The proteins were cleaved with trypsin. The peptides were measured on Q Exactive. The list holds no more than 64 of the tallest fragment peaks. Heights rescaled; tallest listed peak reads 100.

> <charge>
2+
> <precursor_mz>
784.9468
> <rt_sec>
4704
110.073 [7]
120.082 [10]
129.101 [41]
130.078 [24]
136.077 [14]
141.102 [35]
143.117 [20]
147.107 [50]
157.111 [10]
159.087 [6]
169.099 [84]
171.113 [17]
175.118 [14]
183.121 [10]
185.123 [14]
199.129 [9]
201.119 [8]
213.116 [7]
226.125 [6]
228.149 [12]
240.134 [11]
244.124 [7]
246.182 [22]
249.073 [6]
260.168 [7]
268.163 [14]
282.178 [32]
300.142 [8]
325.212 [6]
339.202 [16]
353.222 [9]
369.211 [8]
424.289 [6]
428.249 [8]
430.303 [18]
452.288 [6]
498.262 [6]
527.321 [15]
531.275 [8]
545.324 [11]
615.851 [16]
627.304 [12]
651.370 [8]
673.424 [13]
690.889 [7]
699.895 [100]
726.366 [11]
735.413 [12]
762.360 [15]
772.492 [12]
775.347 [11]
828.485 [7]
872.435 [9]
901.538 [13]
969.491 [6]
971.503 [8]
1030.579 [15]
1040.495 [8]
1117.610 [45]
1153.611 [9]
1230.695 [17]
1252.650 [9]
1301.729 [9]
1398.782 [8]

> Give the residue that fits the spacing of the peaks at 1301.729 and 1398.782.
The distance between the peaks is 97.053, which fits the residue mass of proline (P), 97.053.

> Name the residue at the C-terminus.
K = lysine.

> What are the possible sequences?
VAPALSEEVKDALVK, 0.99

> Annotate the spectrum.
y13^2+ 699.90
internal-AP 169.10
y10 1117.61
y1-H2O 129.10
internal-AP-CO 141.10
y2 246.18
a2 143.12
y4 430.30
b2 171.11
y11 1230.70
y11^2+ 615.85
b4 339.20
y5-H2O 527.32
y9 1030.58
b3 268.16
y8 901.54
y6 673.42
y14^2+ 735.41
y7 772.49
y5 545.32
internal-APA 240.13
y12 1301.73
internal-KDAL 428.25
y12^2+ 651.37
internal-PALS 369.21
y13 1398.78
y13-H2O^2+ 690.89
b5 452.29
a5 424.29

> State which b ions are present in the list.
b2, b3, b4 and b5.

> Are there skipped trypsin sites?
1 found, after K10.

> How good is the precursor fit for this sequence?
The computed m/z is 784.9483; the error is therefore -2.0 ppm.

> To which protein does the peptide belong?
S1 motif domain-containing protein (KY290_017639, A0ABQ7VC39), residues 180 to 194.